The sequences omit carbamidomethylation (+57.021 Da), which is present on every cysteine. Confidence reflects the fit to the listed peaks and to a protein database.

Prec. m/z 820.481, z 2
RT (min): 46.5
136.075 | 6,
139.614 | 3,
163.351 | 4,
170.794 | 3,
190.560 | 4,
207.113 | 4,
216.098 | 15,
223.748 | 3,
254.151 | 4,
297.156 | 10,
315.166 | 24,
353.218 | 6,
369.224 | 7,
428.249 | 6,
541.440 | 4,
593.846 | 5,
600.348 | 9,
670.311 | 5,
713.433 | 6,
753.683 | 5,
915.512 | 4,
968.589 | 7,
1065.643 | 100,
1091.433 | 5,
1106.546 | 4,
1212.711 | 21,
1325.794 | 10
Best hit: NTVLFPGVVIPISAGR (confidence 90%)
Calculated monoisotopic mass: 1638.9457 Da | Intensity explained: 77% | Bonds covered: 7 of 15 | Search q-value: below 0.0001 | Protein: Lon protease (lon, A5FG89) | Order not shown by the fragments: N1-T2, G7-V9, P11-R16
What each peak is:
216.098 → b2
254.151 → internal PGV
297.156 → b3-H2O
315.166 → b3
353.218 → internal PGVV
428.249 → b4
600.348 → y6
713.433 → y7
968.589 → y10
1065.643 → y11
1212.711 → y12
1325.794 → y13

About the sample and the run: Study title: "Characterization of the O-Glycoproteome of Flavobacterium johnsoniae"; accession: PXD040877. Sample source (organism): Flavobacterium johnsoniae UW101. Conditions of this sample: strain: UW101; extract: SDS-PAGE gel bands, trypsin digest. Enzyme used for proteolysis: trypsin. Measurements were performed with Orbitrap Fusion Lumos as the instrument.